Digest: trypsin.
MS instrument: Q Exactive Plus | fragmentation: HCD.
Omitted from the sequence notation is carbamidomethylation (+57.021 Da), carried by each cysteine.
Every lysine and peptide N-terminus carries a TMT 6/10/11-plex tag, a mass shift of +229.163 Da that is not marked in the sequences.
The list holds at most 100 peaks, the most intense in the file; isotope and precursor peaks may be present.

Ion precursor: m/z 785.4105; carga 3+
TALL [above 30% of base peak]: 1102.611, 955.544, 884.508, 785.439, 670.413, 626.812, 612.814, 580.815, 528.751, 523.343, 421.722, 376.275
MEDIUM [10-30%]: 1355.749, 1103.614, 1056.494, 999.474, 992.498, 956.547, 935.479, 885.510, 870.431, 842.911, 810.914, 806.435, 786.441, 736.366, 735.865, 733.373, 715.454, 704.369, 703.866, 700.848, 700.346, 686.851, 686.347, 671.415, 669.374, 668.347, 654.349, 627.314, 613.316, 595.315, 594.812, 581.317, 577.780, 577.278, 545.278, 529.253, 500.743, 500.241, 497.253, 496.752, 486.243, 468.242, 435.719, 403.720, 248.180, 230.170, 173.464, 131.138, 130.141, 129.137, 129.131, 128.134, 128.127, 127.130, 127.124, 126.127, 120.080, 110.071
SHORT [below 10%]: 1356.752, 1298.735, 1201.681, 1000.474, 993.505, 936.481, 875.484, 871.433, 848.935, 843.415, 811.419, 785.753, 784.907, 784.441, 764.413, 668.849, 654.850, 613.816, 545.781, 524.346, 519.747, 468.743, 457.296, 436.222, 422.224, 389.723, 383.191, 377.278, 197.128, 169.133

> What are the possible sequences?
1. VQM(+15.99)EHEGPVFAVDFFK | 0.99

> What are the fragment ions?
670.413,y3
884.508,y5
955.544,y6
528.751,b7(2+)
1102.611,y7
626.812,b9(2+)
376.275,y1
523.343,y2
700.346,b10(2+)
500.241,b6(2+)
435.719,b5(2+)
627.314,b9(2+) isotope
735.865,b11(2+)
1103.614,y7 isotope
529.253,b7(2+) isotope
230.170,tag ion
956.547,y6 isotope
885.510,y5 isotope
577.278,b8(2+)
110.071,imm(H)
700.848,b10(2+) isotope
127.130,reporter ion
870.431,b5
733.373,b4
129.137,reporter ion
130.141,reporter ion
126.127,reporter ion
669.374,y10-H2O(2+)
131.138,reporter ion
736.366,b11(2+) isotope
806.435,b5-CH4SO
671.415,y3 isotope
128.134,reporter ion
127.124,reporter ion
128.127,reporter ion
999.474,b6
935.479,b6-CH4SO
992.498,b7-CH4SO
842.911,b13(2+)
1355.749,y10
129.131,reporter ion
120.080,imm(F)
1056.494,b7
500.743,b6(2+) isotope
577.780,b8(2+) isotope
169.133,internal PV-CO
1356.752,y10 isotope
1298.735,y9
843.415,b13(2+) isotope
1201.681,y8
436.222,b5(2+) isotope
524.346,y2 isotope
457.296,b2
993.505,b7-CH4SO isotope
197.128,internal PV
936.481,b6-CH4SO isotope
377.278,y1 isotope
871.433,b5 isotope
383.191,internal EGPV
1000.474,b6 isotope
519.747,b7-H2O(2+)

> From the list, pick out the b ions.
b2, b4, b5, b6, b7, b8, b9, b10, b11 and b13.

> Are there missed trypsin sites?
None present.